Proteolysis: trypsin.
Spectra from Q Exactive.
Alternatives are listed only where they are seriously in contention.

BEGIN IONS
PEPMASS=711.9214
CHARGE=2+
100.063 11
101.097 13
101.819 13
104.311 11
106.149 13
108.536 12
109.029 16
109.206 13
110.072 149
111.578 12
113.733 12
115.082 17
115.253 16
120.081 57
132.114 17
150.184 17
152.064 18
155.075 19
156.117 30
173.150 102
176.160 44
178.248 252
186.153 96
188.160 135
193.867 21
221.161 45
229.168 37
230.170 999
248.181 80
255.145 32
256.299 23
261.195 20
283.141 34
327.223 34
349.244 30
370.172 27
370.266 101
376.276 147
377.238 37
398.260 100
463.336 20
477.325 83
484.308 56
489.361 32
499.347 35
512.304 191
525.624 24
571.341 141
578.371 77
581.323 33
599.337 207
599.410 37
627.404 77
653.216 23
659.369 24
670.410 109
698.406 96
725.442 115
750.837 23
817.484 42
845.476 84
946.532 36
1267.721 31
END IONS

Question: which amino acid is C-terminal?
Residue: lysine (K).

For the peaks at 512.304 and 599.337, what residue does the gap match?
The step is 87.033; serine (S) has residue mass 87.032 and matches it.

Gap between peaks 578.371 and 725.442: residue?
The residue mass of phenylalanine (F) is 147.068, which matches the gap of 147.071.

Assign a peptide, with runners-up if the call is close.
(+229.16)-PANSVFTTK(+229.16)
Confidence: very high
Runners-up: -

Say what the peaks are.
376.276 [y1], 477.325 [y2], 578.371 [y3], 725.442 [y4], 327.223 [b1], 398.260 [b2], 512.304 [b3], 599.337 [b4], 698.406 [b5], 845.476 [b6], 946.532 [b7], 581.323 [b4-H2O], 370.266 [a2], 484.308 [a3], 571.341 [a4], 670.410 [a5], 817.484 [a6], 120.081 [imm. F], 230.170 [tag ion]

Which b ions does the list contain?
b1, b2, b3, b4, b5, b6 and b7.

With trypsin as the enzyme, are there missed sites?
No site was missed.

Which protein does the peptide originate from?
Zinc finger CCCH-type antiviral protein 1 (ZC3HAV1, Q7Z2W4), residues 598 to 606.

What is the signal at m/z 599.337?
It is b4 at m/z 599.337: the first 4 residues (PANS), charge 1+.